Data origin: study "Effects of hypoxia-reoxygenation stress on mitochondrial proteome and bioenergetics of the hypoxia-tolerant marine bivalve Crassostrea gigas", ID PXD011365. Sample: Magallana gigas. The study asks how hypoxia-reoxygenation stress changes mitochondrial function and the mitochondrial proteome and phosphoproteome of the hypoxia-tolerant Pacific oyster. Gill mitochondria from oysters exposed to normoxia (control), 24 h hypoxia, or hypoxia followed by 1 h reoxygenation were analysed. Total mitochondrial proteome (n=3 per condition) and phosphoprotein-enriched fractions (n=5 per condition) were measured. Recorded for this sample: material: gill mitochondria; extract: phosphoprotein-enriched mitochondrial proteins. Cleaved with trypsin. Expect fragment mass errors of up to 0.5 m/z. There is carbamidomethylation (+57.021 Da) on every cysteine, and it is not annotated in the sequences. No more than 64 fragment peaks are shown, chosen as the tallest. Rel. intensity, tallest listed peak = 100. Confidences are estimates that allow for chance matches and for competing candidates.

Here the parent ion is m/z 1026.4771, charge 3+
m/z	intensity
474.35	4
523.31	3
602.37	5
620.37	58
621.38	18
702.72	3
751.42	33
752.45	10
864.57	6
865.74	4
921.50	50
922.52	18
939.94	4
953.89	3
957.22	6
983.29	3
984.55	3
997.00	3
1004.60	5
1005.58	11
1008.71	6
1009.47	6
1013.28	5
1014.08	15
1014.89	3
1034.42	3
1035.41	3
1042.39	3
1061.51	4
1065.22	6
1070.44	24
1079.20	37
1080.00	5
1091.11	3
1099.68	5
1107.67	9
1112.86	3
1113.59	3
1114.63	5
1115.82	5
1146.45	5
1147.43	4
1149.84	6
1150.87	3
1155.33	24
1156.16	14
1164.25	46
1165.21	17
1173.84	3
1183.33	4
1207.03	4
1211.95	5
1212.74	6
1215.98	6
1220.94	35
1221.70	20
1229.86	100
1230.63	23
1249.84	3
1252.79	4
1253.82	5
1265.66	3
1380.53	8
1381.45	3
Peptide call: GVFHGIENFINEASYM[+15.9949]SMIGLMPGFGDK
Confidence: strong, 85%
Modifications: oxidation on M16; Formula: C138H205N33O41S3; Error: -1.2 ppm; Share of listed intensity explained: 60%; Bonds covered: 7 of 27; Order taken from the database: G1-I10, N11-M16, S17-I19, G24-K28
Ions assigned:
ion	m/z
y(5)	523.31
y(6)-H2O	602.37
y(6)	620.37
y(6) 13C	621.38
y(7)	751.42
y(7) 13C	752.45
y(8)	864.57
y(8) 13C	865.74
y(9)	921.50
y(9) 13C	922.52
b(9)-NH3	984.55
b(19)-H2O(2+) or b(19)-NH3(2+)	1070.44
b(19)(2+)	1079.20
b(20)(2+)	1107.67
b(10)	1114.63
b(21)-H2O(2+)	1155.33
b(21)(2+)	1164.25
b(22)(2+)	1229.86
y(12)	1252.79